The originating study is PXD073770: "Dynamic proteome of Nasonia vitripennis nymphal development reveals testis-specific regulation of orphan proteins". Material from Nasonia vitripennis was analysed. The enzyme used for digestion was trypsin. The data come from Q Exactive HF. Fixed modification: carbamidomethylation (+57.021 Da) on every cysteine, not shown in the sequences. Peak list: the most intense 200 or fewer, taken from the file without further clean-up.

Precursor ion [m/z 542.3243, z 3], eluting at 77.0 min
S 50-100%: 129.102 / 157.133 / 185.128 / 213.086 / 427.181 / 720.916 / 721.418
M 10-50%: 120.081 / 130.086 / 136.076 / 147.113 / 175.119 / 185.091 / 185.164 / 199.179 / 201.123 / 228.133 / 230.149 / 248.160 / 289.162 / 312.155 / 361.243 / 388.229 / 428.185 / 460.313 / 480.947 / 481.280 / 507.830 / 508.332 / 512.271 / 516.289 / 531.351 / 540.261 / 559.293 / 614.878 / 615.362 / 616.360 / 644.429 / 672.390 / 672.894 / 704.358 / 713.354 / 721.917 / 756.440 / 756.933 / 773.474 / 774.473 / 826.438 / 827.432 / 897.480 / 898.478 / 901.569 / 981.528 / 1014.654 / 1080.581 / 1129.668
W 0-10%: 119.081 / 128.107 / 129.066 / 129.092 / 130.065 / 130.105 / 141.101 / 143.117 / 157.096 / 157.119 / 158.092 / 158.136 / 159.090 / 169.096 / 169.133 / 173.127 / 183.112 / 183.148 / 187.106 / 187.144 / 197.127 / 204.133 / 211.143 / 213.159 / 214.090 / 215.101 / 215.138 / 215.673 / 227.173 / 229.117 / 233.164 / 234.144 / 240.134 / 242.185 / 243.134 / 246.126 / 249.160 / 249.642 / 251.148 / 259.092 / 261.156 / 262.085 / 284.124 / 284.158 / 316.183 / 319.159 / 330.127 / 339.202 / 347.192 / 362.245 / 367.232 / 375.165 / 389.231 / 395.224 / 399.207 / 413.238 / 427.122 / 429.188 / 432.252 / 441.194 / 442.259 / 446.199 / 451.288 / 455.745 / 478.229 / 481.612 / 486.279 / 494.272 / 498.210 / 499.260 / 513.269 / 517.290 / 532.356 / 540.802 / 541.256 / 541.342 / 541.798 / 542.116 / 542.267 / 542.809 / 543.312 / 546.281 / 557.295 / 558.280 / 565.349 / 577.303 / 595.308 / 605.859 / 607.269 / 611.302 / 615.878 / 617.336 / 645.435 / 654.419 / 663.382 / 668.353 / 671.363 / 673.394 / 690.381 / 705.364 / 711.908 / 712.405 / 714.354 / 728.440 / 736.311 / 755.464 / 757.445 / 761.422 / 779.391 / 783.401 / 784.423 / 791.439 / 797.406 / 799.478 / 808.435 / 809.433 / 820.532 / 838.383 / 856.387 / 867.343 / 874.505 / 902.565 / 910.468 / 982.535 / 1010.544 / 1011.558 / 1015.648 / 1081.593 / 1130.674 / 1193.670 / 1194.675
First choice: IAPDVDLKELAVLTK
Est. probability: 0.99
Theoretical neutral mass: 1623.9447 Da
Bonds covered: 13 of 14
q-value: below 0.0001
Observed mass: 1623.951 Da
Labelled peaks:
129.102,y1-H2O
130.086,y1-NH3
130.105,y1-H2O iso1
141.101,internal-AP-CO
147.113,y1
157.133,a2
158.136,a2 iso1
169.096,internal-AP
185.091,internal-PD-CO
185.128,b2
185.164,internal-VL-CO
187.106,internal-DV-CO
187.144,internal-LT-CO
197.127,internal-LT-H2O
201.123,internal-DL-CO
213.086,internal-PD
213.159,internal-VL
214.090,internal-PD iso1
215.101,internal-DV
215.138,internal-LT
229.117,internal-DL
230.149,y2-H2O
242.185,internal-LK
243.134,internal-EL
248.160,y2
249.160,y2 iso1
284.124,internal-APD
312.155,internal-PDV
330.127,internal-DVD
361.243,y3
362.245,y3 iso1
413.238,internal-ELAV
427.181,internal-PDVD
428.185,internal-PDVD iso1
429.188,internal-PDVD iso2
451.288,y8 2+
460.313,y4
480.947,y13 3+
481.280,y13 3+ iso1
481.612,y13 3+ iso2
507.830,y9 2+
508.332,y9 2+ iso1
531.351,y5
532.356,y5 iso1
611.302,b6
614.878,y11 2+
644.429,y6
645.435,y6 iso1
663.382,y12-H2O 2+
672.390,y12 2+
672.894,y12 2+ iso1
673.394,y12 2+ iso2
711.908,y13-H2O 2+
712.405,y13-H2O 2+ iso1
720.916,y13 2+
721.418,y13 2+ iso1
721.917,y13 2+ iso2
755.464,y7-H2O
756.440,y14 2+
773.474,y7
774.473,y7 iso1
901.569,y8
902.565,y8 iso1
981.528,b9
982.535,b9 iso1
1014.654,y9
1015.648,y9 iso1
Probably co-isolated: IPIALLEMGK (2+, m/z 542.82): y2 204.133, b2 211.143, y5 577.303, y6 690.381, y7 761.422, y8 874.505